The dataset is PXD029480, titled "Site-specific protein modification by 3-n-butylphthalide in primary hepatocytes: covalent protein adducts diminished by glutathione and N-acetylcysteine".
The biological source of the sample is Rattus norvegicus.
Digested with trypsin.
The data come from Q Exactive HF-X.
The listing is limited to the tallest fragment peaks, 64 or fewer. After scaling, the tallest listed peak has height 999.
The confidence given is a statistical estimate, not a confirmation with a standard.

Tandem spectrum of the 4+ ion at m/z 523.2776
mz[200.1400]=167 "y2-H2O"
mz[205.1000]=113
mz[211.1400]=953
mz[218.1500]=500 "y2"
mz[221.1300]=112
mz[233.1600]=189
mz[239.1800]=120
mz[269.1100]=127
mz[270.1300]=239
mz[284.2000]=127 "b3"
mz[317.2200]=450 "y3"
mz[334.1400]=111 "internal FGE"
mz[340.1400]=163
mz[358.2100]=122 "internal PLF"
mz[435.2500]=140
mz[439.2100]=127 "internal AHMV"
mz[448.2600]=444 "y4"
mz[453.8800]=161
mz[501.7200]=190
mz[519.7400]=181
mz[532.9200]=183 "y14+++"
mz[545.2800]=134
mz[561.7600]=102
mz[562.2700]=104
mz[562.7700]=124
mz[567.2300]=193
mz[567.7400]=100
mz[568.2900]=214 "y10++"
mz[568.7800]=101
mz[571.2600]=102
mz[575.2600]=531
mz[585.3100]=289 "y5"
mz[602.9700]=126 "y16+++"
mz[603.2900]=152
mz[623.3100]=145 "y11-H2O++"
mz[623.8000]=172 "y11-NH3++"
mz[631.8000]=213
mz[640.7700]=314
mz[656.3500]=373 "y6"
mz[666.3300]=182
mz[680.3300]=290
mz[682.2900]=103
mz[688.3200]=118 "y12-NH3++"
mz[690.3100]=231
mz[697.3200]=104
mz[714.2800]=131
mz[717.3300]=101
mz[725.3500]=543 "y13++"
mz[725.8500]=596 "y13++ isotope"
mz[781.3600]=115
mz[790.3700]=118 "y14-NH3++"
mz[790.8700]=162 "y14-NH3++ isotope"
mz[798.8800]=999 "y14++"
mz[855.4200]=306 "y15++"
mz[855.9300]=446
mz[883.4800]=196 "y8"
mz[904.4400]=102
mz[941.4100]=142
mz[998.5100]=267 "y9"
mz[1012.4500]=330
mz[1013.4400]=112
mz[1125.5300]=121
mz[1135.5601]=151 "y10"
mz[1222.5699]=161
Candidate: IGIPLFGEQHDNIAHMVAK 99%
Explained intensity: 48% | Backbone bonds with an ion: 12 of 18 | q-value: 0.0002 | From protein: UDP-glucuronosyltransferase (Ugt2b35, F7FMW8) | Location: 392-410 | Taxon: Rattus norvegicus | Neutral mass: 2089.081 Da | Order taken from the database: I1-I3, G7-Q9, N12-I13, A18-K19